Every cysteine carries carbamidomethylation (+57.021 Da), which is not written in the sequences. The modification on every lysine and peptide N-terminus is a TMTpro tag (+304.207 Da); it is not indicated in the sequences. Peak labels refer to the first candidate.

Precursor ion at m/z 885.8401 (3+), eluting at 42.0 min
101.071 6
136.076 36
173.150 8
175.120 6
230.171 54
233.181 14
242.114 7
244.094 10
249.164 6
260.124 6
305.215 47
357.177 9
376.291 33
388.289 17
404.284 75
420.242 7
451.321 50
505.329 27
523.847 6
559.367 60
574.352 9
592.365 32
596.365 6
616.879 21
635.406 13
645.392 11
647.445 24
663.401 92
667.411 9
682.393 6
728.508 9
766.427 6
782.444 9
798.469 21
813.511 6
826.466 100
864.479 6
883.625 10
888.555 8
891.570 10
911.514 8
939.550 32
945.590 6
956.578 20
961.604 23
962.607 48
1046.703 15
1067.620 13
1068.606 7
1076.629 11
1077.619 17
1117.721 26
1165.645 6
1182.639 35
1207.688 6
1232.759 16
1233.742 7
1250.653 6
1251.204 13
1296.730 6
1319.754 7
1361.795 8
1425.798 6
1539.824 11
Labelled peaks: 451.32 is y1 +K, 883.63 is y2 +K, 523.85 is y3^2+ +Y, 1117.72 is y4 +A, 559.37 is y4^2+, 404.28 is b1 +V, 505.33 is b2 +T, 592.37 is b3 +S, 663.40 is b4 +A, 826.47 is b5 +Y, 939.55 is b6 +L, 1182.64 is b8 +QD, 574.35 is b3-H2O, 645.39 is b4-H2O, 376.29 is a1, 635.41 is a4, 798.47 is a5, 242.11 is int TSA-H2O, 244.09 is int QD, 260.12 is int TSA, 357.18 is int LQD, 667.41 is int AYK, 101.07 is imm(Q), 136.08 is imm(Y), 305.22 is tag ion
Leading candidate: VTSAYLQDIENAYKK (probable, 90%)
PTMs: only the fixed ones; Chemical formula: C102[13C]21H198N22[15N]6O35; Monoisotopic mass: 2654.5101 Da; Share of listed intensity explained: 61%; From protein: NADH dehydrogenase [ubiquinone] 1 alpha subcomplex subunit 10, mitochondrial (Ndufa10, Q99LC3); Organism: Mus musculus; Residues the ladder does not order: Q7-D8, I9-N11

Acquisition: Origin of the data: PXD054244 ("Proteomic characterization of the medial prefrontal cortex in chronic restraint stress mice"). The sample under study is from Mus musculus. The sample: material: medial prefrontal cortex. The enzyme used for digestion was trypsin. For these measurements the instrument was Orbitrap Fusion Lumos.